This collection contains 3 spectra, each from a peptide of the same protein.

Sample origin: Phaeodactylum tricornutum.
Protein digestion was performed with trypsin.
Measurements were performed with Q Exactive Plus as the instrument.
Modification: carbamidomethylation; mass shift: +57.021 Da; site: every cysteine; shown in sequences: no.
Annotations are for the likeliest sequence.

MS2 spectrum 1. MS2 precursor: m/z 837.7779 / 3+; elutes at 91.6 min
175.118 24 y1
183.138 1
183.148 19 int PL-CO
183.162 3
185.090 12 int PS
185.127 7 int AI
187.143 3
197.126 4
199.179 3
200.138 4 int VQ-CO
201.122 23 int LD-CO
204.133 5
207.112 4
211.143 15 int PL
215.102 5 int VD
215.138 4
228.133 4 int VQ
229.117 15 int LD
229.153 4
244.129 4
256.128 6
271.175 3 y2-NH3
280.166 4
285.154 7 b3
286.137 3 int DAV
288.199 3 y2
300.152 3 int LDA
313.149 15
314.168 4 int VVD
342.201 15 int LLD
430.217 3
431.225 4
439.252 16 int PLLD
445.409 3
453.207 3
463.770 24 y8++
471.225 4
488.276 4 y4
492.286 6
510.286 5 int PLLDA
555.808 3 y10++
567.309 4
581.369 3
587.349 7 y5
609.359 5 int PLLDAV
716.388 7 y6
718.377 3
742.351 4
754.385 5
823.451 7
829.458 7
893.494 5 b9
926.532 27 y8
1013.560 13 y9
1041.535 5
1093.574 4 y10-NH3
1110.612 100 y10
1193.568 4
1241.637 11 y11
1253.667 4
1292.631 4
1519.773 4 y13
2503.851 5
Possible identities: {"GVQPLLDAVVDYMPSPLEVEAIR": "99%"}

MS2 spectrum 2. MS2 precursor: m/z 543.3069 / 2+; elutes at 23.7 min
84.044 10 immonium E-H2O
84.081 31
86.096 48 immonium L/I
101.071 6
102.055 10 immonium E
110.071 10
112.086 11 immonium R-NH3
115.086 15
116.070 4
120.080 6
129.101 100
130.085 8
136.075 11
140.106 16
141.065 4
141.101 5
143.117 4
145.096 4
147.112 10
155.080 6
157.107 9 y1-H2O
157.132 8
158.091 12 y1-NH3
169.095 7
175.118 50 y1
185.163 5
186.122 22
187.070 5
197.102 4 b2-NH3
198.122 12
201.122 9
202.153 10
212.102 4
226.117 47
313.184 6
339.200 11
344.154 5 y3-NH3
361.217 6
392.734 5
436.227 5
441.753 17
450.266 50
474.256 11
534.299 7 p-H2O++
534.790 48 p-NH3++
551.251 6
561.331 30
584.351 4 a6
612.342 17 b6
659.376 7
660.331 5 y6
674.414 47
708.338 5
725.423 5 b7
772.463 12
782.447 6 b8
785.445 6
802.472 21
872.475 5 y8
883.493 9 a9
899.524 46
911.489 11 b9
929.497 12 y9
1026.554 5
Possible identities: {"RGLVGELGER": "99%"}

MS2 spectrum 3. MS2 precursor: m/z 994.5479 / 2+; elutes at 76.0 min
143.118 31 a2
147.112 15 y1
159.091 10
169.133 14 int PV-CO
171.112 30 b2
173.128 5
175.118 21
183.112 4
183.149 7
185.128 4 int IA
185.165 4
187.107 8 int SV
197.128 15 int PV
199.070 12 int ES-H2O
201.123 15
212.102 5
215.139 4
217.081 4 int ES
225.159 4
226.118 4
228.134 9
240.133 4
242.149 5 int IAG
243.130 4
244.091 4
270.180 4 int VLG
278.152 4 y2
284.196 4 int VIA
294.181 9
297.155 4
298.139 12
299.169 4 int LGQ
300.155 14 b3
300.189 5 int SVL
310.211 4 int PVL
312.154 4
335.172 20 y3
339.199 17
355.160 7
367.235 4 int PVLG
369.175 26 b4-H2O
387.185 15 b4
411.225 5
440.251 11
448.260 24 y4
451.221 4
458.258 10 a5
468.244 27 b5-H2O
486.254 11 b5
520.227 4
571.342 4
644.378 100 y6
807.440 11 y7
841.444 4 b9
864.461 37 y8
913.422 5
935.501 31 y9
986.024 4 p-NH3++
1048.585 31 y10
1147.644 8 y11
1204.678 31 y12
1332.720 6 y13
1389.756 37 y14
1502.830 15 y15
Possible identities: {"GIESVLGQGVIAGYPVLGMK": "99%"}

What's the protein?
Elongation factor G, mitochondrial (PHATRDRAFT_11189, B7FVU7).

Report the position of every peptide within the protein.
GVQPLLDAVVDYMPSPLEVEAIR (296-318), GIESVLGQGVIAGYPVLGMK (577-596), RGLVGELGER (660-669).

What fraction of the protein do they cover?
The coverage comes to 53 of 729 residues, or 7%.